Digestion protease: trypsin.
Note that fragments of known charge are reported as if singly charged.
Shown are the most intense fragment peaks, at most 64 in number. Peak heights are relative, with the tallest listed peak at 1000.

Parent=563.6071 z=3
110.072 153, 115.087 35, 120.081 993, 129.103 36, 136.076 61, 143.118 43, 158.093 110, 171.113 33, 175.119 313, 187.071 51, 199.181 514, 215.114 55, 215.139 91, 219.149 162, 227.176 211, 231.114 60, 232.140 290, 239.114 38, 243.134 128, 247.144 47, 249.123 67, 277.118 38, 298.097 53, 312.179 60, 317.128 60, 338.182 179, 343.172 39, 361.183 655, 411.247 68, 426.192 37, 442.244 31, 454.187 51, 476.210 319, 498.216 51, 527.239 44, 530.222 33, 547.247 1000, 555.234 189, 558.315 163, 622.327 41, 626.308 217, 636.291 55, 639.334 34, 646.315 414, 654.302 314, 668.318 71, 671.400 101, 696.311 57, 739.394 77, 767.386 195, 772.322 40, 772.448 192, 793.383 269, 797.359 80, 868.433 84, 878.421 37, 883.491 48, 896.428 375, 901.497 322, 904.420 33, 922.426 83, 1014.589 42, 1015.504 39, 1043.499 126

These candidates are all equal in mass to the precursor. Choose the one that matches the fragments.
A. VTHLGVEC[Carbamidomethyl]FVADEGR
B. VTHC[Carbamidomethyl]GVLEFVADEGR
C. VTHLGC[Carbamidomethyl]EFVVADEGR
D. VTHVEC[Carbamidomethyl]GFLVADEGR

Result: B, VTHC[Carbamidomethyl]GVLEFVADEGR. Match counts for b and y ions: 10 for A, 15 for B, 10 for C and 8 for D.

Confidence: almost certain, 99%
Assigned peaks: {"y5": 547.25, "imm F": 120.08, "y3": 361.18, "y6": 646.32, "b8": 896.43, "y4": 476.21, "b6": 654.30, "y1": 175.12, "y2": 232.14, "y7": 793.38, "a6": 626.31, "b7": 767.39, "b5": 555.23, "b3": 338.18, "FV-CO internal": 219.15, "imm H": 110.07, "LE internal": 243.13, "b9": 1043.50, "y1-NH3": 158.09, "LE-CO internal": 215.14, "a8": 868.43, "y8": 922.43, "a7": 739.39, "EF-CO internal": 249.12, "C[Carbamidomethyl]GV internal": 317.13, "y2-NH3": 215.11, "b6-H2O": 636.29, "HC[Carbamidomethyl] internal": 298.10, "AD internal": 187.07, "b4": 498.22, "HC[Carbamidomethyl]GV internal": 454.19, "FV internal": 247.14, "a5": 527.24, "VA-CO internal": 143.12, "y3-H2O": 343.17, "a9": 1015.50, "EF internal": 277.12, "TH internal": 239.11, "b8-H2O": 878.42, "VA internal": 171.11, "y8-H2O": 904.42, "y5-NH3": 530.22}